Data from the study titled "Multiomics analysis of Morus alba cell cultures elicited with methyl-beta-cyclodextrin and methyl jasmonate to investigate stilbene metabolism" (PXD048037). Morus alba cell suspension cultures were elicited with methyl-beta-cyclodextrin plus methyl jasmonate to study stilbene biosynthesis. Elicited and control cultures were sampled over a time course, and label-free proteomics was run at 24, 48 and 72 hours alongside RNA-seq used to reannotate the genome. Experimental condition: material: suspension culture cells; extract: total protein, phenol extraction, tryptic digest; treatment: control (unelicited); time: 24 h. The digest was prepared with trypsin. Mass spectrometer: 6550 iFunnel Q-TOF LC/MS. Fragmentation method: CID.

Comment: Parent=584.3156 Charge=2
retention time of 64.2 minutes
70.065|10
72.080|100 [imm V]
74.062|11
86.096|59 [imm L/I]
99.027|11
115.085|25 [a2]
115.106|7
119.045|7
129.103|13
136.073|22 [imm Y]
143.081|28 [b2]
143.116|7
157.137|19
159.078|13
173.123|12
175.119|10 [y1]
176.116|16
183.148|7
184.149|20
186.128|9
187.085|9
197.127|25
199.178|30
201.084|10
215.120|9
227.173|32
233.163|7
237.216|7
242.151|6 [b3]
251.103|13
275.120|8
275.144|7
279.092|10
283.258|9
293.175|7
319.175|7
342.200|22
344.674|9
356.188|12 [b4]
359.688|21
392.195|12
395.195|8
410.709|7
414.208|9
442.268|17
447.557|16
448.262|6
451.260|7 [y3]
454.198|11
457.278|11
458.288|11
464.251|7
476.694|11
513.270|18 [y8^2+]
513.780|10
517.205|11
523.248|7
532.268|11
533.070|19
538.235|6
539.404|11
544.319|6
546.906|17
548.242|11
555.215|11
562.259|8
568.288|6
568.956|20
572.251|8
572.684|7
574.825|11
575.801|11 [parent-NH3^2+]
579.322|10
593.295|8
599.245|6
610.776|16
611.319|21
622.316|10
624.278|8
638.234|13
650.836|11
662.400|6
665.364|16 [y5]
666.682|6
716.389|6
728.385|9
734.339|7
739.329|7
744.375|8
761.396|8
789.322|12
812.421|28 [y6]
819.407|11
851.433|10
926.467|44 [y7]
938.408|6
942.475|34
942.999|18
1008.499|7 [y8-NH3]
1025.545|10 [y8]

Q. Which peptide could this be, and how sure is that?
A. {"AAVNFDVLYR": "99%"}